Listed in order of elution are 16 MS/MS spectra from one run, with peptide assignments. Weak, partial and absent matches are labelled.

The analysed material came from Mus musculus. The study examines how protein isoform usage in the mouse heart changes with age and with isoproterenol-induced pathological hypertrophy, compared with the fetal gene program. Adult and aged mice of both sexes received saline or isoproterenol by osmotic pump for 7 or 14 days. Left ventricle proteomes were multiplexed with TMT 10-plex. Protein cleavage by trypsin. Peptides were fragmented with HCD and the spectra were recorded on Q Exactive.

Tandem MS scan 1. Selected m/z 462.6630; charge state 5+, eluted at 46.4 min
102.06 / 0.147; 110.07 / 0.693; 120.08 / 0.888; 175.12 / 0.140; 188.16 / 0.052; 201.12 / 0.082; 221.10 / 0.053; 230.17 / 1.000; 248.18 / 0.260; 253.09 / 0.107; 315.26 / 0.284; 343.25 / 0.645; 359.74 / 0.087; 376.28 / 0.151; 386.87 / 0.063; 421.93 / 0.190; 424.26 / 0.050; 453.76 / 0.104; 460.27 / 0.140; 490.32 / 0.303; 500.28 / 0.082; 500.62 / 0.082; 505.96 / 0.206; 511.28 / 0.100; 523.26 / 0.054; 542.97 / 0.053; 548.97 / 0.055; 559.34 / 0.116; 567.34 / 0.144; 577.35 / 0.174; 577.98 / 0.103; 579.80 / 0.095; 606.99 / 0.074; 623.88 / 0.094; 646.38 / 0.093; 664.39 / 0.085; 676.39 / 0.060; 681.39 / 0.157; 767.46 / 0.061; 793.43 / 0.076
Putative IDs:
#1 [TMT6plex]-IFSSEHDIFRESVRK[TMT6plex] isolated at M+1 - 99%
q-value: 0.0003 | Organism: Mus musculus
Ions assigned: immonium E 102.06, immonium H 110.07, immonium F 120.08, whole tag 230.17, internal HD 253.09, a1+ 315.26, b1+ 343.25, y4++ 359.74, y1+ 376.28, y8+++ 421.93, y5++ 424.26, y9+++ 460.27, b2+ 490.32, y10+++ 505.96, b7++ 523.26, y11+++ 548.97, b3-H2O+ 559.34, y7-NH3++ 567.34, b3+ 577.35, y12+++ 577.98, b8++ 579.80, y13+++ 606.99, y8-NH3++ 623.88, b4-H2O+ 646.38, b4+ 664.39, y9-NH3++ 681.39, b5+ 793.43

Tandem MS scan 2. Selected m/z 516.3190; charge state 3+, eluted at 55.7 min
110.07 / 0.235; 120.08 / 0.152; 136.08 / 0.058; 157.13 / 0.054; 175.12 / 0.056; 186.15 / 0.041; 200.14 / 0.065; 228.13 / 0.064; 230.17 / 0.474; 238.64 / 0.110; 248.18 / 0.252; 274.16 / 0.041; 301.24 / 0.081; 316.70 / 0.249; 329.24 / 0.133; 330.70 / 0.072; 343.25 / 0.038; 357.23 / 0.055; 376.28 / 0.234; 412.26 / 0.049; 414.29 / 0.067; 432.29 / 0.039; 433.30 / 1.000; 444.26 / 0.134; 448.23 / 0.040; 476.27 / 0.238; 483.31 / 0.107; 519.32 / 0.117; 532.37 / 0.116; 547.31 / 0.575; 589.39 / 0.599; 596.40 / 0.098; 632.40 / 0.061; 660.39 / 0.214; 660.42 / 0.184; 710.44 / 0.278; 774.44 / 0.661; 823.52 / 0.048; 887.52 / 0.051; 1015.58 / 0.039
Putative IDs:
#1 [TMT6plex]-VM[Oxidation]AINLAGVGK[TMT6plex] - 99%
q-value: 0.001 | Organism: Mus musculus
Ions assigned: internal IN-CO 200.14, internal IN 228.13, whole tag 230.17, a1+ 301.24, b1+ 329.24, y1+ 376.28, y2+ 433.30, b2+ 476.27, b3-CH4SO+ 483.31, a3+ 519.32, y3+ 532.37, b3+ 547.31, y4+ 589.39, b4-CH4SO+ 596.40, a4+ 632.40, b4+ 660.39, y5+ 660.42, b5-CH4SO+ 710.44, b5+ 774.44, b6-CH4SO+ 823.52, b6+ 887.52, b8+ 1015.58

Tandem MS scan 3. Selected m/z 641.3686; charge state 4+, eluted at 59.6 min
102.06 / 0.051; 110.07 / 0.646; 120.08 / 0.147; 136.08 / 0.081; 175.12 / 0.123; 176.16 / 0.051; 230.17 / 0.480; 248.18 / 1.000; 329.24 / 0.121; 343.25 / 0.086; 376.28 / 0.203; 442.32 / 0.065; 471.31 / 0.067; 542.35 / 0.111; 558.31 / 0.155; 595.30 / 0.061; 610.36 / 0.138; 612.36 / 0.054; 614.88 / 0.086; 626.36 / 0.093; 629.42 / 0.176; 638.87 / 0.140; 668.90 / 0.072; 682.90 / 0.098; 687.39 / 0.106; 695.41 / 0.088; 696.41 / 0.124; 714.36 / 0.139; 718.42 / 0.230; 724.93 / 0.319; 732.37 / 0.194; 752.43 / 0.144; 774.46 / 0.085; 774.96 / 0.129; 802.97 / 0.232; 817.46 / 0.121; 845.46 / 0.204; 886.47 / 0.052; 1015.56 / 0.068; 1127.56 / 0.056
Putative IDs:
#1 [TMT6plex]-VNN[Deamidated]SSLIGVGYTQTLRPGVK[TMT6plex] - 65%
#2 [TMT6plex]-VN[Deamidated]NSSLIGVGYTQTLRPGVK[TMT6plex] - 35%
Localization is not certain.
Organism: Mus musculus
Ions assigned, assuming the first: immonium Y 136.08, whole tag 230.17, b1+ 329.24, y1+ 376.28, b3+ 558.31, y9++ 614.88, y4+ 629.42, y10++ 696.41, b5-H2O+ 714.36, y11++ 724.93, b5+ 732.37, y12++ 774.46, y12++ iso1 774.96, y13++ 802.97, a6+ 817.46, b6+ 845.46, b8+ 1015.56

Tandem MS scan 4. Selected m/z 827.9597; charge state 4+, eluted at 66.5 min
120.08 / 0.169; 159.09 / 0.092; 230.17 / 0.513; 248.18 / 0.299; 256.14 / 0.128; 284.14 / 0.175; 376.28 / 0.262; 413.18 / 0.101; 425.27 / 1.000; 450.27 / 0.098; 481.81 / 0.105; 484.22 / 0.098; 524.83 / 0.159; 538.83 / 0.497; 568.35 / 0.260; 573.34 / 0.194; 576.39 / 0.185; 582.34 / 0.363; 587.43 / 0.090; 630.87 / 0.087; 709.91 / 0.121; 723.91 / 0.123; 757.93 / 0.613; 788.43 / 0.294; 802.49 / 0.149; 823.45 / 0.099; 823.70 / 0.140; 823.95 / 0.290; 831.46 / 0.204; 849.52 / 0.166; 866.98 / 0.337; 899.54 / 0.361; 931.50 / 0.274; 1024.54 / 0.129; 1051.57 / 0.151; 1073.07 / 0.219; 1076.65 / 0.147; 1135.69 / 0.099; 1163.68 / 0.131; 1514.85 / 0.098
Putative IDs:
#1 [TMT6plex]-K[TMT6plex]FDLNSPWEAFPAYRQPPESLK[TMT6plex] isolated at M+1 - 99%
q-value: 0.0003 | Organism: Mus musculus
Ions assigned: immonium F 120.08, immonium W 159.09, whole tag 230.17, internal PW-CO 256.14, internal PW 284.14, y1+ 376.28, internal PWE 413.18, b3++ 425.27, y6++ 450.27, b4++ 481.81, internal PWEA 484.22, b5++ 538.83, b6-H2O++ 573.34, y3+ 576.39, b6++ 582.34, b1+ 587.43, b7++ 630.87, b8++ 723.91, y11++ 757.93, b9++ 788.43, y5+ 802.49, prec-NH3++++ 823.45, prec-NH3++++ iso1 823.70, b10++ 823.95, y12++ 831.46, b3+ 849.52, y13++ 866.98, y6+ 899.54, y14++ 931.50, y15++ 1024.54, y16++ 1073.07, b5+ 1076.65, a6+ 1135.69, b6+ 1163.68, y11+ 1514.85

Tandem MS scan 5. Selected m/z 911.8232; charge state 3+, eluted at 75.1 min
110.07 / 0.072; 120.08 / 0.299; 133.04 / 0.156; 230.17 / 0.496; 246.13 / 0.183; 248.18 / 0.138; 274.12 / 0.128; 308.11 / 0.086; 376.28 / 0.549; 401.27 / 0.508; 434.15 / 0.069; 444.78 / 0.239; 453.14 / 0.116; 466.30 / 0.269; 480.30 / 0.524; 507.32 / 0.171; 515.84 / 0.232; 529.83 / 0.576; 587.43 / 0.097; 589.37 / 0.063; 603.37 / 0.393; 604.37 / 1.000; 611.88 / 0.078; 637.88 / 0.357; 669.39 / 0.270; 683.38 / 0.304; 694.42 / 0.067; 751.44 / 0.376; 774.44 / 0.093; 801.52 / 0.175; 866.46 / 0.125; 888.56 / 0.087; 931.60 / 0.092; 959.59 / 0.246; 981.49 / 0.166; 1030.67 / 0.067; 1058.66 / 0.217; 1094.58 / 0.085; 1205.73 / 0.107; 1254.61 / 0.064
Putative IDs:
#1 [TMT6plex]-K[TMT6plex]VDSAVFC[Carbamidomethyl]LC[Carbamidomethyl]LDDFPMK[TMT6plex] isolated at M+1 - 99%
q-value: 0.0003 | Organism: Mus musculus
Ions assigned: immonium F 120.08, immonium C(cam) 133.04, whole tag 230.17, internal C[Carbamidomethyl]L-CO 246.13, internal C[Carbamidomethyl]L 274.12, internal FC[Carbamidomethyl] 308.11, y1+ 376.28, b3++ 401.27, internal C[Carbamidomethyl]LC[Carbamidomethyl] 434.15, b4++ 444.78, b5++ 480.30, y2+ 507.32, b6++ 529.83, b1+ 587.43, b7++ 603.37, y3+ 604.37, b8++ 683.38, y4+ 751.44, b3+ 801.52, y5+ 866.46, b4+ 888.56, a5+ 931.60, b5+ 959.59, y6+ 981.49, a6+ 1030.67, b6+ 1058.66, y7+ 1094.58, b7+ 1205.73, y8+ 1254.61

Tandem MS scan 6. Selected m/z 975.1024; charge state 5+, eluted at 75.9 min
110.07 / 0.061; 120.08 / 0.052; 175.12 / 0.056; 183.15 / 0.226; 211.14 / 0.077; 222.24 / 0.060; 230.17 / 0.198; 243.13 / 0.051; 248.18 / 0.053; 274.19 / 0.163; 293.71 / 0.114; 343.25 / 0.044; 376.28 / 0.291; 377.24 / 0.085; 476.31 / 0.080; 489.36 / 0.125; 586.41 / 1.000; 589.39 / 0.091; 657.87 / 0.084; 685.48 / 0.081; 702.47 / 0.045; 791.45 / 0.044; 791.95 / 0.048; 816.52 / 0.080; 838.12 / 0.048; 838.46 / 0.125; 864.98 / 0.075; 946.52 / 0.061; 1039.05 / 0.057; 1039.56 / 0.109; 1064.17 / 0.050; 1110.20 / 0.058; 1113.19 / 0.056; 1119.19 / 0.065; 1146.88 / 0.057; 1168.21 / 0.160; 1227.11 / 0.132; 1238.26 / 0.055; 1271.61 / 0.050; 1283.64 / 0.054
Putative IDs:
#1 [TMT6plex]-LNQATVTSNRPGLFYGQC[Carbamidomethyl]SEIC[Carbamidomethyl]GSNHSFM[Oxidation]PIVLEMVPLK[TMT6plex] isolated at M+2 - 80%
#2 [TMT6plex]-LNQATVTSNRPGLFYGQC[Carbamidomethyl]SEIC[Carbamidomethyl]GSNHSFMPIVLEM[Oxidation]VPLK[TMT6plex] isolated at M+2 - 5%
Localization is not certain.
Ions assigned, assuming the first: immonium H 110.07, immonium F 120.08, internal PI-CO 183.15, internal PI 211.14, whole tag 230.17, internal EI 243.13, y3++ 293.71, b1+ 343.25, y1+ 376.28, y2+ 489.36, y3+ 586.41, b10++ 657.87, y4+ 685.48, b13++ 791.45, b13++ iso1 791.95, y5+ 816.52, b14++ 864.98, b15++ 946.52, b17++ 1039.05, b17++ iso1 1039.56, b28+++ 1119.19, b29+++ 1168.21, b20++ 1227.11, b31+++ 1238.26, b21++ 1283.64

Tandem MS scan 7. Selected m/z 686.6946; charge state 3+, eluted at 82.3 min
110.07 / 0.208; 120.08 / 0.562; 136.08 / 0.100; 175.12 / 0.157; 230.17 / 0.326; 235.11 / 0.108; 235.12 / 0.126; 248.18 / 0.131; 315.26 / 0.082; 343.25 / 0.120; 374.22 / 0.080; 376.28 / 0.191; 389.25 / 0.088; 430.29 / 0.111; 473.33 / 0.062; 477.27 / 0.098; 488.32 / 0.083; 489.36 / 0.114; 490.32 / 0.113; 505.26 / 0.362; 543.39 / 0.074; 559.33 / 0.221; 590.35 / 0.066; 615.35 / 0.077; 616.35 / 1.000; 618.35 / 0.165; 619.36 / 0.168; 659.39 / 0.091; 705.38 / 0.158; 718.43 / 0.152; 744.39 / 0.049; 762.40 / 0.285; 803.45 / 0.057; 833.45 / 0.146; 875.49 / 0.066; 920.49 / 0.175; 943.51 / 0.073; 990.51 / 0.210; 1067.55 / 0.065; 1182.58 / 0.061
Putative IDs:
#1 [TMT6plex]-SGMISGLDFSDVMVTIR isolated at M+1 - 99%
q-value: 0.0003 | Organism: Mus musculus
Ions assigned: immonium F 120.08, y1+ 175.12, whole tag 230.17, internal FS 235.11, b2+ 374.22, y3+ 389.25, a3+ 477.27, y4+ 488.32, b3+ 505.26, a4+ 590.35, b4+ 618.35, y5+ 619.36, b5+ 705.38, y6+ 718.43, b6-H2O+ 744.39, b6+ 762.40, y7+ 833.45, b7+ 875.49, y8+ 920.49, b8+ 990.51, y9+ 1067.55, y10+ 1182.58

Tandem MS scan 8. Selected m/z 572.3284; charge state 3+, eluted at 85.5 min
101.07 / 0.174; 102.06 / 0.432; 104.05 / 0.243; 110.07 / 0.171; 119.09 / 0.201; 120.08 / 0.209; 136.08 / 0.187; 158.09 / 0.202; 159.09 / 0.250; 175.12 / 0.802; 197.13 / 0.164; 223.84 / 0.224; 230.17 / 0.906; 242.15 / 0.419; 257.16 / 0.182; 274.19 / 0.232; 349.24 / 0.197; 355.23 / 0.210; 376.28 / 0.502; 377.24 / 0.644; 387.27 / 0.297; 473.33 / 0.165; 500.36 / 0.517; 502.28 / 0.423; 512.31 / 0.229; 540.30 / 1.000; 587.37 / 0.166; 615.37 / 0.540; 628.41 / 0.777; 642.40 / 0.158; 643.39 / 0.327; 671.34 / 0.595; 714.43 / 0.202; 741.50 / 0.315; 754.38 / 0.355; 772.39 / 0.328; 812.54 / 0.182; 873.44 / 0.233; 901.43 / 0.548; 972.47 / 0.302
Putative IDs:
#1 [TMT6plex]-FYMTEAIQLIVR isolated at M+2 - 99%
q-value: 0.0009 | Organism: Mus musculus
Ions assigned: immonium Q 101.07, immonium E 102.06, immonium M 104.05, immonium F 120.08, immonium Y 136.08, y1-NH3+ 158.09, y1+ 175.12, whole tag 230.17, internal IQ 242.15, y2-NH3+ 257.16, y2+ 274.19, a1+ 349.24, internal IQL 355.23, b1+ 377.24, y3+ 387.27, y4+ 500.36, a2+ 512.31, b2+ 540.30, y5+ 628.41, b3+ 671.34, y6+ 741.50, b4-H2O+ 754.38, b4+ 772.39, y7+ 812.54, a5+ 873.44, b5+ 901.43, b6+ 972.47

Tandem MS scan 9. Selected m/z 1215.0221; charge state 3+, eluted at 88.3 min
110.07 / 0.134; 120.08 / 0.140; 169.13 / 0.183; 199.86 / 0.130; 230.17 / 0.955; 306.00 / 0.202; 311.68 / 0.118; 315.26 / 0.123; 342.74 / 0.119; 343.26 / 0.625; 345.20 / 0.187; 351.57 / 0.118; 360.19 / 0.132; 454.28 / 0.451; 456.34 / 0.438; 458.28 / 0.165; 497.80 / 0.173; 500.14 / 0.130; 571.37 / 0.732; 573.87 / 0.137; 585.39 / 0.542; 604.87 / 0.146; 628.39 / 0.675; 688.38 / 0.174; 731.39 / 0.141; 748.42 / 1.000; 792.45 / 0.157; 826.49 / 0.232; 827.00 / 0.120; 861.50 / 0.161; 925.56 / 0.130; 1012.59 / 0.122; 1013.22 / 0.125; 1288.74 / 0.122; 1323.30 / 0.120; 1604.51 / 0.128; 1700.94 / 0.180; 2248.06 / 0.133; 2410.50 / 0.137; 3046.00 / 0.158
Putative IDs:
#1 [TMT6plex]-DLLGPTVSLTQAAFTPVPVDTSQIVLPPHLER isolated at M+2 - 90%
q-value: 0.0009 | Organism: Mus musculus
Ions assigned: immonium H 110.07, immonium F 120.08, whole tag 230.17, b1+ 345.20, b2+ 458.28, b3+ 571.37, b4+ 628.39, y6-NH3+ 731.39, y6+ 748.42, b6+ 826.49, y7+ 861.50, b7+ 925.56, b8+ 1012.59, y11+ 1288.74, y15+ 1700.94

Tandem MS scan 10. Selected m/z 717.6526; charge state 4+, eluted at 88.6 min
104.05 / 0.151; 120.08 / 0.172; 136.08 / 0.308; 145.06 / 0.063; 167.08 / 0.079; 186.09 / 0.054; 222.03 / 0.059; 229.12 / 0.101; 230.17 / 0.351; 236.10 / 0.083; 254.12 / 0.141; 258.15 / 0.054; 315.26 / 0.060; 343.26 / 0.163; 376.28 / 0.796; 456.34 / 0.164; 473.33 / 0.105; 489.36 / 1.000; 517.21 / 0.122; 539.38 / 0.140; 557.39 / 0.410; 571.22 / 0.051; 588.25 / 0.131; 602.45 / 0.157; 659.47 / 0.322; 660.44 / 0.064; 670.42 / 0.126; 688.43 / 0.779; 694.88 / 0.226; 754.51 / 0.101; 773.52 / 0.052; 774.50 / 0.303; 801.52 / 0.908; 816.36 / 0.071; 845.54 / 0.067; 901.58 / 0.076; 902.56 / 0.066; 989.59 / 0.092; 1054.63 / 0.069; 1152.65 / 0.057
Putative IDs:
#1 [TMT6plex]-IITMLPSSMNAVEVYSGAN[Deamidated]GILK[TMT6plex] - 90%
Organism: Mus musculus
Ions assigned: immonium M 104.05, immonium Y 136.08, internal SG 145.06, internal NA 186.09, internal VE 229.12, whole tag 230.17, a1+ 315.26, b1+ 343.26, y1+ 376.28, b2+ 456.34, y2+ 489.36, internal PSSMN 517.21, b3-H2O+ 539.38, b3+ 557.39, internal PSSMNA 588.25, y3+ 602.45, y4+ 659.47, a4+ 660.44, b4-H2O+ 670.42, b4+ 688.43, a5+ 773.52, y5+ 774.50, b5+ 801.52, y6+ 845.54, y7+ 902.56, y8+ 989.59, b8-H2O+ 1054.63, y9+ 1152.65

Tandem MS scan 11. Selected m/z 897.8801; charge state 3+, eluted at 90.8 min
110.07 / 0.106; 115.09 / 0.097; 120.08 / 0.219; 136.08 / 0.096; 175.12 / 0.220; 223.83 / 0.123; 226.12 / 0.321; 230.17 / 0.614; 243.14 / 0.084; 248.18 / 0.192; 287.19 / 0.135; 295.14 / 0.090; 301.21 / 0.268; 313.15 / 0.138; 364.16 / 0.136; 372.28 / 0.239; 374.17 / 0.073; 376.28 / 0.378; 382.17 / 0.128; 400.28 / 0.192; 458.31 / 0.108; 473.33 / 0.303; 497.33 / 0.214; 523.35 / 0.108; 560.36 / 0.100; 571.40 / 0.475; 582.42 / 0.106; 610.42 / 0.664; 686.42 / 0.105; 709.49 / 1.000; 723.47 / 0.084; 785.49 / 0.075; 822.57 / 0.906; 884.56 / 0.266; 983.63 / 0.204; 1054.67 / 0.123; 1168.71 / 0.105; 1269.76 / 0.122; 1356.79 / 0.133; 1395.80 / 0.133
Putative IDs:
#1 [TMT6plex]-APVIVIPQSSLSTNAVVVDLGLIR isolated at M+1 - 90%
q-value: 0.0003 | Organism: Mus musculus
Ions assigned: y1+ 175.12, internal PQ 226.12, whole tag 230.17, internal PQS-H2O 295.14, b1+ 301.21, internal PQS 313.15, internal STNA 374.17, y4+ 458.31, b3+ 497.33, y5+ 571.40, a4+ 582.42, b4+ 610.42, y6+ 686.42, b5+ 709.49, y7+ 785.49, b6+ 822.57, y8+ 884.56, y9+ 983.63, y10+ 1054.67, y11+ 1168.71, y12+ 1269.76, y13+ 1356.79

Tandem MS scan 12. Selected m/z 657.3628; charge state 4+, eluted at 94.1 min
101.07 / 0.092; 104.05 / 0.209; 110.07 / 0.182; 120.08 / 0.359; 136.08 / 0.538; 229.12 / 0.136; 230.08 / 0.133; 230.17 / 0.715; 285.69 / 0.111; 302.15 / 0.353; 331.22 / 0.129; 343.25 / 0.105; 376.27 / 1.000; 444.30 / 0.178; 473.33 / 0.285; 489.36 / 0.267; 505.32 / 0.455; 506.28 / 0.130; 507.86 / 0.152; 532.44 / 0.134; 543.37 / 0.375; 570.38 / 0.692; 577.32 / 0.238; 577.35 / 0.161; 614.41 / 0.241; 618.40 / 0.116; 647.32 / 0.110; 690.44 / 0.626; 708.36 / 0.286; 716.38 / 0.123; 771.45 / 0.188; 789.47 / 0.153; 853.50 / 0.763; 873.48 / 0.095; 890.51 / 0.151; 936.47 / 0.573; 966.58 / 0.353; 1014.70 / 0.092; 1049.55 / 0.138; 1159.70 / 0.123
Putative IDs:
#1 [TMT6plex]-FEAMLDLMQQLQALGHPPK[TMT6plex] isolated at M+1 - 85%
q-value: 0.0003 | Organism: Mus musculus
Ions assigned: immonium Q 101.07, immonium M 104.05, immonium H 110.07, immonium F 120.08, whole tag 230.17, y3++ 285.69, y1+ 376.27, y2+ 473.33, b2+ 506.28, y3+ 570.38, b3+ 577.32, b4+ 708.36, b6+ 936.47, b7+ 1049.55

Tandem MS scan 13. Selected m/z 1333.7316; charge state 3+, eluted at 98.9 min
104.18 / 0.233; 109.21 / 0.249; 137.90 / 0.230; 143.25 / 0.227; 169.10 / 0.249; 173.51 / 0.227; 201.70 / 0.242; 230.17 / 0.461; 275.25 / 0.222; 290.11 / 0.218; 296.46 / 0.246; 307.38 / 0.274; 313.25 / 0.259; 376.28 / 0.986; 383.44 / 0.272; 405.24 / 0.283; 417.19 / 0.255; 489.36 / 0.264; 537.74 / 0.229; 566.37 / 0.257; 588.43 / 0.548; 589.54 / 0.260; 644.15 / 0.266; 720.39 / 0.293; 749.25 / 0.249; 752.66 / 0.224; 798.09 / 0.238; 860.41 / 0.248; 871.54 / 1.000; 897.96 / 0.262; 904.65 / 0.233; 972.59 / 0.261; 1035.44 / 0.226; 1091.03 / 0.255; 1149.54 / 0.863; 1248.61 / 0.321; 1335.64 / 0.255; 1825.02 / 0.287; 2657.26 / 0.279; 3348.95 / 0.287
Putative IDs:
#1 [TMT6plex]-ASFANEDGQVSPGSLLLAGAIAGMPAASLVTPADVIK[TMT6plex] isolated at M+2 - 90%
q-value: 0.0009 | Organism: Mus musculus
Ions assigned: whole tag 230.17, y1+ 376.28, y2+ 489.36, y3+ 588.43, b5+ 720.39, y6+ 871.54, y7+ 972.59, b9+ 1149.54, b10+ 1248.61, b11+ 1335.64

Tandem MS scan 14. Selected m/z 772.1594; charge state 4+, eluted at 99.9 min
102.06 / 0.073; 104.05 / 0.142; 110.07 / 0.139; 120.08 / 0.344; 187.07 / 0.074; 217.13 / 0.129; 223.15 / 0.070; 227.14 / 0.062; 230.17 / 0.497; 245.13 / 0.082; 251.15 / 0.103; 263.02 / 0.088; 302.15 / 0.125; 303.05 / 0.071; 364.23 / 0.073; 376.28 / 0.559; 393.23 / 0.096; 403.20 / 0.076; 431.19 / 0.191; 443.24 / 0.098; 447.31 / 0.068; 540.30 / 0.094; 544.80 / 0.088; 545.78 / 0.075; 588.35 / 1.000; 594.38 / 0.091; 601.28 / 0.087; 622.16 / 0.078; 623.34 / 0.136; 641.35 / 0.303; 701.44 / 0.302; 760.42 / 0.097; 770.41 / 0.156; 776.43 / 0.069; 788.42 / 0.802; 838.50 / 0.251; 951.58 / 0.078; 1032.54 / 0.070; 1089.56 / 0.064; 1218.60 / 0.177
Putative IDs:
#1 [TMT6plex]-YFTFPFGEMALSAEEALIHLPDK[TMT6plex] isolated at M+1 - 99%
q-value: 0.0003 | Organism: Mus musculus
Ions assigned: immonium E 102.06, immonium M 104.05, immonium H 110.07, immonium F 120.08, internal GE 187.07, internal FP-CO 217.13, internal IH-CO 223.15, whole tag 230.17, internal FP 245.13, internal IH 251.15, internal PFG 302.15, internal LIH 364.23, y1+ 376.28, b1+ 393.23, internal MALS 403.20, internal PFGE 431.19, b2+ 540.30, y3+ 588.35, b3-H2O+ 623.34, b3+ 641.35, y4+ 701.44, a4+ 760.42, b4-H2O+ 770.41, y12++ 776.43, b4+ 788.42, y5+ 838.50, y6+ 951.58, b6+ 1032.54, b7+ 1089.56, b8+ 1218.60

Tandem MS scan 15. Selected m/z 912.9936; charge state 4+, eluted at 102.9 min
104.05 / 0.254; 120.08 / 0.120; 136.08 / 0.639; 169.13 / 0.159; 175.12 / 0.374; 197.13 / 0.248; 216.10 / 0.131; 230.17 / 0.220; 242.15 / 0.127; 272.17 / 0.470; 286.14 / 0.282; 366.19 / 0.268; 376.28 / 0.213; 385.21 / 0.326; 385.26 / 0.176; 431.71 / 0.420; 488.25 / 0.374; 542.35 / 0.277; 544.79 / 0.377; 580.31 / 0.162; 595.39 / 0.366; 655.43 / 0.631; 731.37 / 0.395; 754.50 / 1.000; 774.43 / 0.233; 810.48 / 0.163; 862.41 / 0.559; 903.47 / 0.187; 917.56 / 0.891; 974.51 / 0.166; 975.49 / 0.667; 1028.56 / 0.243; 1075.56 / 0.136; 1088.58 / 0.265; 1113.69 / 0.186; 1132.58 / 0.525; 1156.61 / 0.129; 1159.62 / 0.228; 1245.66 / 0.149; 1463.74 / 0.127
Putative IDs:
#1 [TMT6plex]-LQALVYPVLQALDFNTPSYQQSMNTPILPR isolated at M+2 - 65%
#2 [TMT6plex]-LQALVYPVLQALDFN[Deamidated]TPSYQQSMNTPILPR isolated at M+1 - 15%
Deamidation and a 13C precursor both add about 1 Da.
Ions assigned, assuming the first: immonium M 104.05, immonium F 120.08, immonium Y 136.08, internal PV-CO 169.13, y1+ 175.12, internal PV 197.13, internal NT 216.10, whole tag 230.17, internal LQ 242.15, y2+ 272.17, internal TPS 286.14, y3+ 385.26, b3+ 542.35, y5+ 595.39, b4+ 655.43, b5+ 754.50, y7+ 810.48, b6+ 917.56, y9+ 1028.56, b8+ 1113.69, y10+ 1156.61

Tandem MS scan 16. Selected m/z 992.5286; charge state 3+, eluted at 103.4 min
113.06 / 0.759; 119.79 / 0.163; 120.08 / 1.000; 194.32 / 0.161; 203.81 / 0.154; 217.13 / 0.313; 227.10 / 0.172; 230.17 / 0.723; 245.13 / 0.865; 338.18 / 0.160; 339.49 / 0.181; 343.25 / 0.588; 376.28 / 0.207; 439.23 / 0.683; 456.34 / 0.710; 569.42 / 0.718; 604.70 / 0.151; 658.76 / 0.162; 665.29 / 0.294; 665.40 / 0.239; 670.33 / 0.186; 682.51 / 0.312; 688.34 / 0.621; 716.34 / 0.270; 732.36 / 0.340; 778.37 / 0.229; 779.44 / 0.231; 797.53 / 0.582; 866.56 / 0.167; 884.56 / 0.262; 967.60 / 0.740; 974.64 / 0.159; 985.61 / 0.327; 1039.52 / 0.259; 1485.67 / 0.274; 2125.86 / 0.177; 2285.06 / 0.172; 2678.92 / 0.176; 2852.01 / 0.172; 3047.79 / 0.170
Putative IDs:
#1 [TMT6plex]-LILLDSTPFFLDSNEMENILTYR isolated at M+2 - 85%
#2 [TMT6plex]-LILLDSTPFFLDSN[Deamidated]EMENILTYR isolated at M+1 - 10%
Deamidation and a 13C precursor both add about 1 Da.
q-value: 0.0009 | Organism: Mus musculus
Ions assigned, assuming the first: immonium F 120.08, internal PF-CO 217.13, whole tag 230.17, internal PF 245.13, y2+ 338.18, b1+ 343.25, y3+ 439.23, b2+ 456.34, b3+ 569.42, y5+ 665.40, b4+ 682.51, y6+ 779.44, b5+ 797.53, b6-H2O+ 866.56, b6+ 884.56, b7-H2O+ 967.60, b7+ 985.61, y8+ 1039.52